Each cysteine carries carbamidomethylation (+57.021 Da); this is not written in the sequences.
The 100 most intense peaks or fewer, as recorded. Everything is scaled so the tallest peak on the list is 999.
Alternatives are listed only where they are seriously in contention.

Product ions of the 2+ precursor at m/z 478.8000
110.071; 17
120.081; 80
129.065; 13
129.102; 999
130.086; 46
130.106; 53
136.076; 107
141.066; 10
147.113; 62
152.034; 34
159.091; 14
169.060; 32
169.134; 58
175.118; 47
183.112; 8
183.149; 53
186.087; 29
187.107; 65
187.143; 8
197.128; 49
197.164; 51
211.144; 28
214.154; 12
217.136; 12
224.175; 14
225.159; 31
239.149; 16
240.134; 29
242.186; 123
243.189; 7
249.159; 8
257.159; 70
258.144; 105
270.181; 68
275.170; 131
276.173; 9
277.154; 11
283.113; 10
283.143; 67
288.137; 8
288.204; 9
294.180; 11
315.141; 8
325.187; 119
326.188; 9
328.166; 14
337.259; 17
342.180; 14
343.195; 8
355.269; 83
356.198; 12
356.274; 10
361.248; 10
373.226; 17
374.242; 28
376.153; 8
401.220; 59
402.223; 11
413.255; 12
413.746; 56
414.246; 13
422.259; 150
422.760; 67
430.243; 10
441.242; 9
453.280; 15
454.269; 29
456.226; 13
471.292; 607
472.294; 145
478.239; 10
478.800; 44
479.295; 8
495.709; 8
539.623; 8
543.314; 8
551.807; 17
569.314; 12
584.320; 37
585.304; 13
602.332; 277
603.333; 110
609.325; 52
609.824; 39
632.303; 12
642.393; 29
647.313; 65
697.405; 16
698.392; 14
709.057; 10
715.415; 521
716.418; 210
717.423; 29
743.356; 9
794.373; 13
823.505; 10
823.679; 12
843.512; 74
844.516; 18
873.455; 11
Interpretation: LKIMPVQK (confidence 99%)
Mods: none; Molecular formula: C44H81N11O10S; Monoisotopic mass: 955.5889 Da; Precursor mass error: -3.6 ppm; Explained intensity: 76%; Bonds covered: 7 of 7; Observed mass: 955.585 Da; Order not shown by the fragments: none
Identified fragments:
129.102  y1-H2O
130.086  y1-NH3
130.106  y1-H2O isotope
147.113  y1
169.134  int. PV-CO
197.128  int. PV
224.175  b2-H2O
225.159  b2-NH3
242.186  b2
243.189  b2 isotope
257.159  y2-H2O
258.144  y2-NH3
275.170  y2
276.173  y2 isotope
325.187  int. PVQ
326.188  int. PVQ isotope
328.166  int. MPV
337.259  b3-H2O
355.269  b3
356.274  b3 isotope
373.226  int. KIM
374.242  y3
413.746  y7-NH3++
414.246  y7-NH3++ isotope
422.259  y7++
422.760  y7++ isotope
453.280  y4-H2O
454.269  y4-NH3
456.226  int. MPVQ
471.292  y4
472.294  y4 isotope
478.800  prec++
585.304  y5-NH3
602.332  y5
603.333  y5 isotope
698.392  y6-NH3
715.415  y6
716.418  y6 isotope
717.423  y6 2nd isotope
843.512  y7
844.516  y7 isotope

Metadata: The sample is from Homo sapiens. Fragmentation type: HCD.